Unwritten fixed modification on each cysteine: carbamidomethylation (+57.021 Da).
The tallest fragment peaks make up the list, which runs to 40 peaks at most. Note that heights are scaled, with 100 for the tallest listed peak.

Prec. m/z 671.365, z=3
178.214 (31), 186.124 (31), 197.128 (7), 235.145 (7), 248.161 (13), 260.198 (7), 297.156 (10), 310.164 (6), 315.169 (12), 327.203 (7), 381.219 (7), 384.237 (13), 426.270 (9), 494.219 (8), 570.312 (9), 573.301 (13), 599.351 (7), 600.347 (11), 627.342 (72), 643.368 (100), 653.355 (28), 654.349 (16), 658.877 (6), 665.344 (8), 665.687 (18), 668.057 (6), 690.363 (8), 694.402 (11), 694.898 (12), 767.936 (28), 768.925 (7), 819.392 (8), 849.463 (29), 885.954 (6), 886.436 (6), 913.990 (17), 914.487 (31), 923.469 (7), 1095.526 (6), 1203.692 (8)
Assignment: GKEYFAIDNSGRIVTITK
Assignment confidence: 90%
Mods: none
Elemental formula: C90H146N24O28
Calculated monoisotopic mass: 2011.0738 Da
Backbone bonds with an ion: 7 of 17
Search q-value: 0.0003
Protein match: Cadherin-5 (CDH5, F6RFA8)
Location: 197-214
Annotated peaks: 248.161 -> y_2+, 1203.692 -> y_11+, 658.877 -> y_12++, 694.402 -> y_13++, 767.936 -> y_14++, 849.463 -> y_15++, 913.990 -> y_16++, 186.124 -> b_2+, 315.169 -> b_3+, 297.156 -> b_3-H2O+, 665.687 -> precursor-NH3+++, 694.898 -> y_13++ isotope, 914.487 -> y_16++ isotope

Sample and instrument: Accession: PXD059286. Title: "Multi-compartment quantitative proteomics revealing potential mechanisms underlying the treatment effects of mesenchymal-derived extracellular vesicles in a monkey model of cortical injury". Sample species: Macaca mulatta. The sample: material: depleted plasma; health: cortical injury of primary motor cortex; time: 14 days after injury (before second infusion). Protease used: trypsin. The peptide ions were fragmented by HCD; the mass spectrometer was Orbitrap Fusion Lumos.